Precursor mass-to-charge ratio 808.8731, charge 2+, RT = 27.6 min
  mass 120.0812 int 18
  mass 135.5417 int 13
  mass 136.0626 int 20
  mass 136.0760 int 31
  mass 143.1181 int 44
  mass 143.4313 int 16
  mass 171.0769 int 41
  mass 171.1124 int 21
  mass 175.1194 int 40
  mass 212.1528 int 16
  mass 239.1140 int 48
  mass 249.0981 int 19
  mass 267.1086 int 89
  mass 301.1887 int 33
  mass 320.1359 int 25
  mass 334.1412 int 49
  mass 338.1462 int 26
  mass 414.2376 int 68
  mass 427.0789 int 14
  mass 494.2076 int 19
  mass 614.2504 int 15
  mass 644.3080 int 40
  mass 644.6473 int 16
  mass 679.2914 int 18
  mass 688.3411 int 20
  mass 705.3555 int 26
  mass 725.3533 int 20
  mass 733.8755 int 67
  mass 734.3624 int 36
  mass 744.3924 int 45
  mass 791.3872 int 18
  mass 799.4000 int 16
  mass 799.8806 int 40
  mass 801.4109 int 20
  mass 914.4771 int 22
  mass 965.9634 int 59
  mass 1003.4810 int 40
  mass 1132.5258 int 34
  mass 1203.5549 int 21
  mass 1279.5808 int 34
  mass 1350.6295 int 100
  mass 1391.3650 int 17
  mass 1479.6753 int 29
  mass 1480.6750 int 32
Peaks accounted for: 175.1194 [y1], 1003.4810 [y9], 1132.5258 [y10], 1279.5808 [y11], 1350.6295 [y12], 1479.6753 [y13], 267.1086 [b2], 338.1462 [b3], 614.2504 [b5], 799.4000 [y7-H2O], 249.0981 [b2-H2O], 320.1359 [b3-H2O], 239.1140 [a2], 120.0812 [F immonium], 1480.6750 [y13 13C]
What it could be:
* HEAFQ[Deamidated]ADISAQQDR (probable, 90%)
Formula: C67H101N21O26; Calculated mass: 1615.7227 Da; Intensity explained: 39%

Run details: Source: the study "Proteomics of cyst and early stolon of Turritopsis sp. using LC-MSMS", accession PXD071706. Digestion of the proteins employed trypsin. The fragmentation method was HCD, and the measurements were made on LTQ Orbitrap.